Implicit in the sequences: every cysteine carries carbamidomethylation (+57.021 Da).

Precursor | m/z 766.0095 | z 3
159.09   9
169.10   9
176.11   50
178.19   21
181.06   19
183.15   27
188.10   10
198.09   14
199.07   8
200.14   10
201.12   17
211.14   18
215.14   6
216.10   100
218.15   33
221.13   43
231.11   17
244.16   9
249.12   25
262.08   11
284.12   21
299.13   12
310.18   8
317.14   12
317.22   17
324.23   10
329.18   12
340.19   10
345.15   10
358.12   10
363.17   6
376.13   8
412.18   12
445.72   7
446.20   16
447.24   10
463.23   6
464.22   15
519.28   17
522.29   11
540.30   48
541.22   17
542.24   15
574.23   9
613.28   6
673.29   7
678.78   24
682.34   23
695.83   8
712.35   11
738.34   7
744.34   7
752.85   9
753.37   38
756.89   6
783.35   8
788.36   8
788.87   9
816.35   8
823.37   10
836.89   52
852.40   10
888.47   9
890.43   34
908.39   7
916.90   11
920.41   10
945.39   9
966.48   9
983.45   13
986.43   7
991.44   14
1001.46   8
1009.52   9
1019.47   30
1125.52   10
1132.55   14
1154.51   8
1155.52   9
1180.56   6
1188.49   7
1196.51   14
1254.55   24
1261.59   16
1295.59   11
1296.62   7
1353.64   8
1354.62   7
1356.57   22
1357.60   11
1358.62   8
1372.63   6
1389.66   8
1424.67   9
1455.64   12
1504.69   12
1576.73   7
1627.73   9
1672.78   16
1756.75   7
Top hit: FTNTCPADQEIEHAYSDVAK
Match confidence: 0.99
Runners-up: none in contention
Mass error: -2.0 ppm
Share of listed intensity explained: 43%
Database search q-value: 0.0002
Source protein: Chloride intracellular channel protein 6 (CLIC6, Q96NY7)
Position in protein: 682-701
Measured neutral mass: 2295.007 Da
Assignments: 218.15 is y2 | 317.22 is y3 | 519.28 is y5 | 682.34 is y6 | 753.37 is y7 | 890.43 is y8 | 445.72 is y8(2+) | 1019.47 is y9 | 1132.55 is y10 | 1261.59 is y11 | 1389.66 is y12 | 1504.69 is y13 | 752.85 is y13(2+) | 788.36 is y14(2+) | 1672.78 is y15 | 836.89 is y15(2+) | 916.90 is y16(2+) | 249.12 is b2 | 363.17 is b3 | 464.22 is b4 | 200.14 is y2-18 | 201.12 is y2-17 | 1001.46 is y9-18 | 1372.63 is y12-17 | 744.34 is y13-17(2+) | 908.39 is y16-17(2+) | 231.11 is b2-18 | 345.15 is b3-18 | 446.20 is b4-18 | 221.13 is a2 | 284.12 is int(PAD) | 299.13 is int(TNT-18) | 317.14 is int(TNT) | 358.12 is int(NTC-18) | 376.13 is int(NTC) | 412.18 is int(PADQ) | 541.22 is int(PADQE)

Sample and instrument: Species of origin: Homo sapiens. The sample: material: retinal pigment epithelium, organelle-enriched fraction; clinical group: no AMD (Minnesota Grading System stage 1). Peptides were generated by digestion with trypsin. Spectra were acquired on Orbitrap Fusion Lumos.